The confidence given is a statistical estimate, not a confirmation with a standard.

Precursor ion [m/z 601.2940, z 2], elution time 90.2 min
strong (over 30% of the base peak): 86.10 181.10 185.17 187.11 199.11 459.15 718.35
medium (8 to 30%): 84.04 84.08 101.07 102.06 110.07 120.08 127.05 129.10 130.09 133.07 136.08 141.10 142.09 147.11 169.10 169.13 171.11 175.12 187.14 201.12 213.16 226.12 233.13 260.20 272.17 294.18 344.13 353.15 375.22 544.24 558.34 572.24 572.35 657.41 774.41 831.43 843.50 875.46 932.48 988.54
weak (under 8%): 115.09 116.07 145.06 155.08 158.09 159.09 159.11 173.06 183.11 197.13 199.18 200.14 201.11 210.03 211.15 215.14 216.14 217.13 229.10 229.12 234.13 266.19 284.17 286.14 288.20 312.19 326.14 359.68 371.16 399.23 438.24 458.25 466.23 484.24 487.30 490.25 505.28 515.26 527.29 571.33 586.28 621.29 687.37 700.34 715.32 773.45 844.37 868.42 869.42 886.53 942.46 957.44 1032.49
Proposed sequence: GDPTIPMDDIK (confident, 99%)
Mods: none
Precursor error: +3.2 ppm
Share of listed intensity explained: 37%
Backbone bonds with an ion: 9 of 10
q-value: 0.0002
Protein: Eukaryotic translation initiation factor 3 subunit H (eif-3.H, O01974)
Residues: 288-298
Precursor neutral mass: 1200.573 Da
Order taken from the database: G1-D2
Labelled peaks: 718.35: y6, 86.10: L/I immonium, 459.15: int. PMDD, 147.11: y1, 260.20: y2, 129.10: y1-18, 353.15: b4-18, 294.18: int. PTI-18, 572.24: int. PMDDI, 84.08: K-17 immonium, 831.43: y7, 130.09: y1-17, 344.13: int. PMD, 375.22: y3, 932.48: y8, 466.23: b5-18, 173.06: b2, 484.24: b5, 621.29: y5, 145.06: a2, 490.25: y4, 371.16: b4, 312.19: int. PTI, 359.68: y6(2+)

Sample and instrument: The study covers Caenorhabditis elegans and Homo sapiens. Proteolytic enzyme: trypsin. Precursors were fragmented using HCD; instrument: Q Exactive HF.